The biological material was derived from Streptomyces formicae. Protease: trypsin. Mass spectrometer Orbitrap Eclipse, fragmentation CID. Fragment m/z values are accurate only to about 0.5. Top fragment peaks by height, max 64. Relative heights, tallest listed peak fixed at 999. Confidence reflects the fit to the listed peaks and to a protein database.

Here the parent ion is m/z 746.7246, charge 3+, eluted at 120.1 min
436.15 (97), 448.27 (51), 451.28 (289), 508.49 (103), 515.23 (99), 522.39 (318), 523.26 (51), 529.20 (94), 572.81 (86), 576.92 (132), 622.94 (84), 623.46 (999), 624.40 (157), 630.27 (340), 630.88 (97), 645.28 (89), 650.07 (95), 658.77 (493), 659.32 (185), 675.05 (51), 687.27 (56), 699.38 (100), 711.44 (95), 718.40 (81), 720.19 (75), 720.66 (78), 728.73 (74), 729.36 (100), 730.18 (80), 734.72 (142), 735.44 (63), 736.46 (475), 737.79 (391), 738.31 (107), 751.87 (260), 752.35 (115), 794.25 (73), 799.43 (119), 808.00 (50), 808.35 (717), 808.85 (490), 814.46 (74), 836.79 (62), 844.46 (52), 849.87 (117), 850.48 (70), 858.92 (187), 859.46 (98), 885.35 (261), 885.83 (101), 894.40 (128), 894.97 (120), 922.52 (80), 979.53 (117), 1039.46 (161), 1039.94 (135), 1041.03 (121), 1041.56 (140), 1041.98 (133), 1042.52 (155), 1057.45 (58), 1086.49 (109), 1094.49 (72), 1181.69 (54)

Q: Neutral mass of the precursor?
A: 2237.152 Da [(m/z − 1.00728) × 3].

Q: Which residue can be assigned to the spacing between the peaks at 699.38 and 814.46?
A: The distance between the peaks is 115.08, which fits the residue mass of aspartate (D), 115.03.

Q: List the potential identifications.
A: [TMTpro]-AWHDGWSDGWITAK[TMTpro]
How sure: 0.99

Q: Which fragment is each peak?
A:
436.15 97 b(5)++
448.27 51 none
451.28 289 y(1)
508.49 103 none
515.23 99 none
522.39 318 y(2)
523.26 51 y(2) iso1
529.20 94 b(6)++
572.81 86 b(7)++
576.92 132 none
622.94 84 none
623.46 999 y(3)
624.40 157 y(3) iso1
630.27 340 b(8)++
630.88 97 none
645.28 89 none
650.07 95 none
658.77 493 b(9)++
659.32 185 none
675.05 51 none
687.27 56 none
699.38 100 b(3)
711.44 95 none
718.40 81 y(4)-H2O
720.19 75 none
720.66 78 none
728.73 74 none
729.36 100 none
730.18 80 none
734.72 142 none
735.44 63 none
736.46 475 y(4)
737.79 391 none
738.31 107 none
751.87 260 b(10)++
752.35 115 none
794.25 73 none
799.43 119 b(11)-H2O++
808.00 50 none
808.35 717 b(11)++
808.85 490 none
814.46 74 b(4)
836.79 62 none
844.46 52 none
849.87 117 none
850.48 70 none
858.92 187 b(12)++
859.46 98 none
885.35 261 none
885.83 101 none
894.40 128 b(13)++
894.97 120 none
922.52 80 y(5)
979.53 117 y(6)
1039.46 161 b(6)-H2O
1039.94 135 none
1041.03 121 none
1041.56 140 none
1041.98 133 none
1042.52 155 none
1057.45 58 b(6)
1086.49 109 none
1094.49 72 y(7)
1181.69 54 y(8)

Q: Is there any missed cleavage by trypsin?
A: No missed cleavages.

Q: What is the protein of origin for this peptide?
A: phospholipase C (KY5_5660, A0A291QGJ5), residues 134 to 147.

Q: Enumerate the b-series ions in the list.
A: b3, b4, b5, b6, b7, b8, b9, b10, b11, b12 and b13.